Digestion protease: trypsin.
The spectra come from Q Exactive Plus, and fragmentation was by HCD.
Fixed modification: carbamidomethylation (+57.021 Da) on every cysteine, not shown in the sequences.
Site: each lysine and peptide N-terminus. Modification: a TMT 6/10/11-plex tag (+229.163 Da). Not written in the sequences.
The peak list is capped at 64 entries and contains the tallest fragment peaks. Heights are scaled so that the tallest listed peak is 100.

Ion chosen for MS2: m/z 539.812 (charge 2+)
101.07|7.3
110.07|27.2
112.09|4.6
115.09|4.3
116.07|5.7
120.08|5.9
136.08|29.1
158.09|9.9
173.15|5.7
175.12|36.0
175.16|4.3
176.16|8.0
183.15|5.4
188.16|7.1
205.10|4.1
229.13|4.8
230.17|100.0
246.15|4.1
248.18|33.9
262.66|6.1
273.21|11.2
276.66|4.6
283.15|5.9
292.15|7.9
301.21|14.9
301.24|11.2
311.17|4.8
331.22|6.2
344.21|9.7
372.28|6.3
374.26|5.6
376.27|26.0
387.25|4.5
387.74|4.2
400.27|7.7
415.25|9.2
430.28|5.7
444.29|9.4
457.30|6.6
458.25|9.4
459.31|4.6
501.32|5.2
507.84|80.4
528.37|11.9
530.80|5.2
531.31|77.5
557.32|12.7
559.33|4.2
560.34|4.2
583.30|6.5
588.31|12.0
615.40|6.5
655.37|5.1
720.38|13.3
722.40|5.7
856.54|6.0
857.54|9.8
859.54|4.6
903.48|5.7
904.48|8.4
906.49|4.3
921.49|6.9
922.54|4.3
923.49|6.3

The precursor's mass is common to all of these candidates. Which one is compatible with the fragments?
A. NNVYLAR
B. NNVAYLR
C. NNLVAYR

Which one? A, NNVYLAR.

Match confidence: 0.95
Ion assignments: 175.12 (y1 +R), 246.15 (y2 +A), 344.21 (b1 +N), 458.25 (b2 +N), 557.32 (b3 +V), 720.38 (b4 +Y), 158.09 (y1-17), 229.13 (y2-17), 530.80 (prec-18^2), 112.09 (R-17 immonium), 136.08 (Y immonium), 230.17 (whole tag)